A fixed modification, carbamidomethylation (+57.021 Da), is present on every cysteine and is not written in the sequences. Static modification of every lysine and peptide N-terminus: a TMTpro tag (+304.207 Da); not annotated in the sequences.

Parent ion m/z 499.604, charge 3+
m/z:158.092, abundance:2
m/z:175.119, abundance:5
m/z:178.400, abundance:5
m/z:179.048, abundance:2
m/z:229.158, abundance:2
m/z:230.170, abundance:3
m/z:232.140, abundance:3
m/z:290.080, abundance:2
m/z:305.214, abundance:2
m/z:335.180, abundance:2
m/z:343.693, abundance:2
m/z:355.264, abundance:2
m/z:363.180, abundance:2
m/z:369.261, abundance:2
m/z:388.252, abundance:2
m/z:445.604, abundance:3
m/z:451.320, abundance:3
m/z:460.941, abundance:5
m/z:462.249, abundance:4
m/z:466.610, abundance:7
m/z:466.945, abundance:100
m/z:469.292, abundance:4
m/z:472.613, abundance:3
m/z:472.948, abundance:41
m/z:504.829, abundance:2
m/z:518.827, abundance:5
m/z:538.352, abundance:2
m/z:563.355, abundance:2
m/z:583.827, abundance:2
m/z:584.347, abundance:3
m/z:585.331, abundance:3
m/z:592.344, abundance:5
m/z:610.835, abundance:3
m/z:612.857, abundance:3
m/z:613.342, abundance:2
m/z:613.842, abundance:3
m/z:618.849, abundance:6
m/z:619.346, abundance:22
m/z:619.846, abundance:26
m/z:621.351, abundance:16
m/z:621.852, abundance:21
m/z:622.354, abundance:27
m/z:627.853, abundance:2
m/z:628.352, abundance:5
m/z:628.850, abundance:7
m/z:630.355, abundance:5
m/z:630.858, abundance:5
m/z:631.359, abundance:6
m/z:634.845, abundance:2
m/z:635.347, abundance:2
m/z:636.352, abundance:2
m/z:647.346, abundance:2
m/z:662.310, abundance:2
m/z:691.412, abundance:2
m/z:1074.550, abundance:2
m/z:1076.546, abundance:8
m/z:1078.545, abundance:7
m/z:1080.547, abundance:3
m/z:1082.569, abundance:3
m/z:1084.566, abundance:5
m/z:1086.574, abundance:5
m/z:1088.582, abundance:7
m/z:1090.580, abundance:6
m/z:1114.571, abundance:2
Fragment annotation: y(1) 175.12, y(2) 232.14, y(3) 363.18, y(4) 462.25, b(1)(2+) 369.26, y(1)-NH3 158.09, y(6)-H3PO4 662.31, b(3)-H3PO4(2+) 469.29, b(4)-H3PO4(2+) 518.83, b(5)-H3PO4(2+) 584.35, b(6)-H3PO4(2+) 612.86, parent-H3PO4(3+) 466.95, whole tag 305.21
Leading candidate: KMS(ph)VMGR, high
PTMs: phosphorylation on S3
Molecular formula: C48[13C]14H112N13[15N]4O18PS2
Intensity explained: 31%
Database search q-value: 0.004
Taxon: Homo sapiens
Precursor neutral mass: 1495.790 Da

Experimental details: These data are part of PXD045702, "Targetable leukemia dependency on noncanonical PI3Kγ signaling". The specimen is from Homo sapiens. Sample details: extract: phosphopeptide enrichment (Fe-NTA). The digesting enzyme was trypsin. Which instrument and fragmentation? Orbitrap Fusion Lumos and HCD.